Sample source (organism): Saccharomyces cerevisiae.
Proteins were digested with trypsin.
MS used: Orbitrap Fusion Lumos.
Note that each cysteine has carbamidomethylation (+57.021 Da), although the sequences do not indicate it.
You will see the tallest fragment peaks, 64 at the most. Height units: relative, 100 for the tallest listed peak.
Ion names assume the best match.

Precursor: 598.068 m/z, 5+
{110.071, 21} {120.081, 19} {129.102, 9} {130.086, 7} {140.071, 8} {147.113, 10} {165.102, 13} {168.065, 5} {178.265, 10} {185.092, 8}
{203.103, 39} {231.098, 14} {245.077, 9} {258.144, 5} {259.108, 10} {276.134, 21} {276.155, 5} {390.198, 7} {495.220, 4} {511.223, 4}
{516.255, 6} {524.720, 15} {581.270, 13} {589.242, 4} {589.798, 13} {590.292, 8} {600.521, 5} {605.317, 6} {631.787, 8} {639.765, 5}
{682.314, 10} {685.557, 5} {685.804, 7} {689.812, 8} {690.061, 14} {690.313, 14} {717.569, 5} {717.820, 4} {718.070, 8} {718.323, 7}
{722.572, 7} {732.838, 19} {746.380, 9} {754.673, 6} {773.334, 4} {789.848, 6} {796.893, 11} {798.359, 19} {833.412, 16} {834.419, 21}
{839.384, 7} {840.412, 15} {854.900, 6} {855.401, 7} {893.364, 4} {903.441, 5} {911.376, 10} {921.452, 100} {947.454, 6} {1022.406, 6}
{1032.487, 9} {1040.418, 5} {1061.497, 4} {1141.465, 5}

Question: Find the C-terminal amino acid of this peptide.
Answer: K, lysine.

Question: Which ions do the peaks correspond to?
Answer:
147.113  y1 +K
276.155  y2 +E
390.198  y3 +N
746.380  y6 +NNK
833.412  y7 +S
947.454  y8 +N
1061.497  y9 +N
631.787  y11²⁺ +SN
682.314  y12²⁺ +T
732.838  y13²⁺ +T
798.359  y14²⁺ +M
854.900  y15²⁺ +L
754.673  y20³⁺
231.098  b2 +TE
1141.465  b10
639.765  b11²⁺ +H
129.102  y1-H2O
130.086  y1-NH3
258.144  y2-H2O
789.848  y14-NH3²⁺
203.103  a2
495.220  internal DEIH
110.071  Imm-H
855.401  y15²⁺ M+1

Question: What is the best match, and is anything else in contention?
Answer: TEDEIHEDTAHLMTTSNNNSNNKNEK (0.99)

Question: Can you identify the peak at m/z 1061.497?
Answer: The annotation at m/z 1061.497 is y9, which stands for the last 9 residues (NNSNNKNEK), charge 1+.

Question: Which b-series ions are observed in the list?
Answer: b2, b10 and b11.

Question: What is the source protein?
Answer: Shugoshin (SGO1, Q08490), residues 450 to 475.